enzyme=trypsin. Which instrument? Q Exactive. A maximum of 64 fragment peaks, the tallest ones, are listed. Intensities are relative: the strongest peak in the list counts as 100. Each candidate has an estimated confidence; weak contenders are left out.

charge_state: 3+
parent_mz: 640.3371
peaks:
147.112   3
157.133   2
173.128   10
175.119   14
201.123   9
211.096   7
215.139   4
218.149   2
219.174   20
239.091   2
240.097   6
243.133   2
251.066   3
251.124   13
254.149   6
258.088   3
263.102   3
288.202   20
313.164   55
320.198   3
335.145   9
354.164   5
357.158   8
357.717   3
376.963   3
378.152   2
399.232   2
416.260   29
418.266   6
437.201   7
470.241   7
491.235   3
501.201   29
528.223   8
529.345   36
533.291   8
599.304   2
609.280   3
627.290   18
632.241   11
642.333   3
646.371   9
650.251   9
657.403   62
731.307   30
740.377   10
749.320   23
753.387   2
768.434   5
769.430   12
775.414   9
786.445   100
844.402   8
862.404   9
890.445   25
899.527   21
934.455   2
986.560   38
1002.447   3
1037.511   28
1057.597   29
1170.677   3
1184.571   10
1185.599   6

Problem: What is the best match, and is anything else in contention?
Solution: EELM[Oxidation]MVLASLEQLQIR
Posterior probability: 0.95
Other candidates: none

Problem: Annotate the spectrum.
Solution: 173.13 (int(SL-CO)) | 175.12 (y_1) | 201.12 (int(SL)) | 215.14 (int(EL-CO)) | 243.13 (int(EL)) | 288.20 (y_2) | 354.16 (b_3-H2O) | 378.15 (int(M[Oxidation]MV)) | 399.23 (y_3-NH3) | 416.26 (y_3) | 491.24 (int(LM[Oxidation]MV)) | 501.20 (b_4-H2O) | 529.35 (y_4) | 632.24 (b_5-H2O) | 650.25 (b_5) | 657.40 (y_5) | 731.31 (b_6-H2O) | 749.32 (b_6) | 768.43 (y_6-H2O) | 786.45 (y_6) | 862.40 (b_7) | 899.53 (y_7) | 986.56 (y_8) | 1057.60 (y_9) | 1170.68 (y_10)

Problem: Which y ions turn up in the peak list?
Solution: y1, y2, y3, y4, y5, y6, y7, y8, y9 and y10.

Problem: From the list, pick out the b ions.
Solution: b5, b6 and b7.

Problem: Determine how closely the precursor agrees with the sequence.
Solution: That is an error of -0.5 ppm, since the calculated m/z is 640.3374.

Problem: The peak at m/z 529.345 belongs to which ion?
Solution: Identity of m/z 529.345: y_4 - the last 4 residues (LQIR), charge 1+.